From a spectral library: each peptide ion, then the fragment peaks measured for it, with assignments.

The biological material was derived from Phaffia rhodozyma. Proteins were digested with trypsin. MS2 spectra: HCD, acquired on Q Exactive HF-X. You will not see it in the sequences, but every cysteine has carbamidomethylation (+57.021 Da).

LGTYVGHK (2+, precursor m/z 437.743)
BEGIN PEAKS
110.072; 10 = imm. H
129.102; 80 = y1-H2O+
130.086; 33 = y1-NH3+
136.076; 18 = imm. Y
143.118; 7 = a2+
145.061; 3
147.113; 97 = y1+
159.077; 5
171.113; 13 = b2+
173.129; 6
175.119; 16
187.144; 3
193.097; 5
195.087; 7
200.139; 23
201.123; 9
217.628; 3
218.150; 100
221.092; 77
237.123; 8
240.134; 4
244.166; 3 = a3+
247.108; 7
254.150; 3 = b3-H2O+
257.161; 6
260.107; 7
266.161; 4 = y2-H2O+
272.161; 3 = b3+
275.171; 98
279.134; 4
284.172; 7 = y2+
292.129; 32
294.156; 4 = int. VGH
296.150; 4
304.130; 3
310.139; 6
323.182; 3 = y3-H2O+
324.146; 10
337.174; 4
341.193; 16 = y3+
343.685; 6 = y6-H2O++
363.190; 3
365.183; 4
372.195; 8 = y7-H2O++
402.243; 3
403.197; 5
415.235; 3
420.223; 17
421.209; 3 = int. GTYV
422.251; 3 = y4-H2O+
428.738; 5 = p-H2O++
440.261; 20 = y4+
515.293; 8
532.274; 3
603.325; 15 = y5+
614.363; 5
615.292; 5
644.398; 3
645.370; 4
673.339; 4
704.372; 13 = y6+
725.376; 3
743.383; 14 = y7-H2O+
761.394; 37 = y7+
END PEAKS
Confidence: 0.99

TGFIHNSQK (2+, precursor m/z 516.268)
BEGIN PEAKS
110.072; 30 = imm. H
120.081; 100 = imm. F
126.091; 7
129.102; 55 = y1-H2O+
130.086; 19 = y1-NH3+
131.081; 17 = a2+
147.113; 37 = y1+
159.076; 36 = b2+
175.119; 19
183.149; 12
197.128; 13
204.098; 6
211.144; 6
215.139; 31
217.154; 7
233.165; 16
240.134; 7
242.150; 5
244.165; 8
251.150; 7 = int. IH
252.109; 12 = int. HN
256.129; 13
258.144; 6 = y2-NH3+
261.123; 11
288.203; 10
298.096; 12
299.171; 8
306.144; 51 = b3+
307.157; 21 = y5++
341.218; 6
356.703; 30
362.203; 17 = y3+
363.698; 15 = y6++
365.191; 6 = int. IHN
372.218; 6
379.106; 6
394.663; 6
437.232; 19 = y7++
445.240; 10
459.219; 7 = y4-NH3+
465.743; 33 = y8++
467.198; 7 = int. HNSQ
467.745; 9
476.246; 33 = y4+
502.261; 23
507.262; 8 = p-H2O++
507.754; 8 = p-NH3++
528.292; 6 = a5+
556.285; 8 = b5+
595.293; 8 = y5-H2O+
596.277; 11 = y5-NH3+
613.305; 79 = y5+
615.344; 8
670.328; 8 = b6+
674.394; 16
712.398; 9
726.389; 40 = y6+
757.358; 7 = b7+
788.436; 28
870.467; 9
873.458; 10 = y7+
885.419; 6 = b8+
930.474; 6 = y8+
934.483; 7
END PEAKS
Confidence: 0.99

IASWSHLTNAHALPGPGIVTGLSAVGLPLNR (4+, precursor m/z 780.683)
BEGIN PEAKS
110.072; 3 = imm. H
136.076; 4
143.118; 4 = int. GI-CO
159.076; 5 = int. AS
171.113; 3 = int. GI
175.119; 9 = y1+
183.113; 6 = int. VT-H2O
184.073; 5
201.123; 4 = int. VT
215.139; 3 = int. LT
240.134; 11 = int. VTG-H2O
250.153; 3 = y4++
258.144; 4 = int. VTG
272.160; 3 = b3+
309.155; 8 = int. PGPG
341.182; 11
394.245; 7
422.239; 13 = int. PGPGI
482.272; 8 = y4-NH3+
499.298; 64 = y4+
521.308; 9 = int. PGPGIV
555.282; 4
570.962; 6 = b17+++
599.324; 4
608.656; 6 = b18+++
609.802; 5 = b11++
612.382; 21 = y5+
642.012; 5
644.322; 5
645.322; 10 = b12++
669.405; 100 = y6+
669.692; 9
675.361; 8 = b20+++
679.375; 5
688.366; 13
701.865; 13 = b13++
710.900; 4
723.877; 4
749.402; 3
761.408; 3
768.472; 44 = y7+
778.902; 12 = b15++
795.418; 3 = b7+
839.509; 20 = y8+
855.939; 51 = b17++
898.484; 10
912.481; 54 = b18++
926.542; 29 = y9+
962.015; 28 = b19++
1003.534; 5 = b20-H2O++
1012.538; 5 = b20++
1032.043; 9 = b21-H2O++
1039.624; 3 = y10+
1041.049; 23 = b21++
1081.544; 3 = b10+
1096.644; 6 = y11+
1097.630; 3
1098.092; 4
1132.100; 6 = b23-H2O++
1167.618; 4 = b24-H2O++
1197.694; 5 = y12+
1218.604; 4 = b11+
1289.641; 6 = b12+
1402.722; 24 = b13+
END PEAKS
Confidence: 0.98

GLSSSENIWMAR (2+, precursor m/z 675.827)
BEGIN PEAKS
110.071; 13
120.081; 29
129.102; 49
130.086; 7
134.096; 9
136.076; 24
143.118; 100 = a2+
147.076; 8 = int. SS-CO
147.113; 12
159.091; 13 = imm. W
169.134; 17
171.113; 64 = b2+
173.128; 12 = int. LS-CO
175.071; 7 = int. SS
175.119; 35 = y1+
187.144; 13
193.097; 22
197.128; 10
199.181; 12
201.123; 12 = int. LS
213.123; 9
215.139; 12
217.081; 9 = int. SE
217.133; 10
221.092; 33
227.175; 8
240.134; 19 = b3-H2O+
244.092; 11 = int. EN
246.156; 31 = y2+
258.145; 32 = b3+
261.156; 7
278.113; 7
327.166; 10 = b4-H2O+
334.176; 49
345.159; 19
377.196; 35 = y3+
447.259; 10
458.242; 9
501.339; 7
563.275; 95 = y4+
581.312; 10
602.804; 10
625.327; 6
632.379; 20
658.308; 6
718.367; 9
752.364; 7
776.348; 14
788.404; 13
789.408; 23
790.404; 65 = y6+
833.893; 9
902.505; 17
903.502; 19
907.468; 7
919.444; 34 = y7+
972.512; 15
1006.478; 58 = y8+
1015.572; 8
1016.580; 15
1093.508; 51 = y9+
1144.517; 10
1180.543; 71 = y10+
1204.601; 21
END PEAKS
Confidence: 0.99